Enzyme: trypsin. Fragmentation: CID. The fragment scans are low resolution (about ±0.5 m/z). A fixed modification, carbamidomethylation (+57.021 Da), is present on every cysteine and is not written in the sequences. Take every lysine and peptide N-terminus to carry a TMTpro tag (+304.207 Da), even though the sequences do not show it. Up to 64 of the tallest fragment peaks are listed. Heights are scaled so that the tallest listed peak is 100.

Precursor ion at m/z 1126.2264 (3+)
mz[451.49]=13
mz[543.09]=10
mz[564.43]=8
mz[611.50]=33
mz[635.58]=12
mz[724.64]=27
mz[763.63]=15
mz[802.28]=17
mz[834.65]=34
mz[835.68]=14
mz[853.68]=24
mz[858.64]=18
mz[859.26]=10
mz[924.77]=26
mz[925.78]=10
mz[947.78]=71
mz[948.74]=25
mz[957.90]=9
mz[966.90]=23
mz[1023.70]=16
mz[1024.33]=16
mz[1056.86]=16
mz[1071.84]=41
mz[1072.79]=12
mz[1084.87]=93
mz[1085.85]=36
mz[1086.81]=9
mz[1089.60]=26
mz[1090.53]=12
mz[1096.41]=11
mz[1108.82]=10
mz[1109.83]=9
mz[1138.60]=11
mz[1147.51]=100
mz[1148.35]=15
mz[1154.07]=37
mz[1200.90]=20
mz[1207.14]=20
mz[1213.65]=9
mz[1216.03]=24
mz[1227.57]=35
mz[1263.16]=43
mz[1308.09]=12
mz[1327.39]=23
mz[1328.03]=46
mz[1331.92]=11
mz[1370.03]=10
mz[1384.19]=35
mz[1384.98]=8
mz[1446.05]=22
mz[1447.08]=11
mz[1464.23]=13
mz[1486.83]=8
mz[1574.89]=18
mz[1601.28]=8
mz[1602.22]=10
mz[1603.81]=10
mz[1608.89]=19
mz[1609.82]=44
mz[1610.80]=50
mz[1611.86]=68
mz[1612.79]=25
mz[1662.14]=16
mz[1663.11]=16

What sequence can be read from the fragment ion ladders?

Given a precursor m/z of 1126.2264 and a charge of 3+, the neutral mass equals 3375.657 Da.

y series from the C-terminal end, starting value H2O + H+ (19.018):
y1 451.49: +432.47 = K(+304.21)
y2 611.50: +160.01 = C(+57.02)
y3 724.64: +113.14 = L/I
y4 853.68: +129.04 = E
y5 924.77: +71.09 = A
y6 1071.84: +147.07 = F
y7 1200.90: +129.06 = E
y8 1331.92: +131.02 = M
y9 1446.05: +114.13 = N
y10 1574.89: +128.84 = E
Last y ion to whole peptide (MH+): 1801.77 = residues left unassigned

Reading from the N-terminal end, the b series starts at a proton (1.007):
b 564.43: +563.42 = possibly C(+57.02) + V, or M + Q, after taking off the terminal +304.21
b 635.58: +71.15 = A
b 763.63: +128.05 = Q
b 834.65: +71.02 = A
b 947.78: +113.13 = L/I
b 1084.87: +137.09 = H

Given the precursor mass, the b ion at 1084.87 and the y ion at 1574.89 break bonds that are 717.91 apart: residues left unassigned

These steps get as far as <gap 563.42>AQALH<gap 717.91>ENMEFAELCK, leaving the gaps open. Read L as L or I.

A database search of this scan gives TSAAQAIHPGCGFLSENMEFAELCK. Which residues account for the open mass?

- [+304.2071]-TSA: calculated 563.324, observed 563.42
- PGC[+57.0215]GFLS: calculated 718.311, observed 717.91
Its calculated mass is 3375.655 Da, and the precursor gives 3375.657.

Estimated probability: 0.99
Interpreted peaks: 451.49 = y1, 543.09 = b8++, 564.43 = b3, 611.50 = y2, 635.58 = b4, 724.64 = y3, 763.63 = b5, 802.28 = b13++, 834.65 = b6, 853.68 = y4, 858.64 = b14++, 924.77 = y5, 925.78 = y5 isotope, 947.78 = b7, 948.74 = b7 isotope, 957.90 = b16-H2O++, 966.90 = b16++, 1023.70 = b17++, 1056.86 = a8, 1071.84 = y6, 1072.79 = y6 isotope, 1084.87 = b8, 1085.85 = b8 isotope, 1147.51 = y17++, 1200.90 = y7, 1216.03 = y18++, 1227.57 = b20++, 1308.09 = y20++, 1327.39 = b22++, 1331.92 = y8, 1446.05 = y9, 1447.08 = y9 isotope, 1574.89 = y10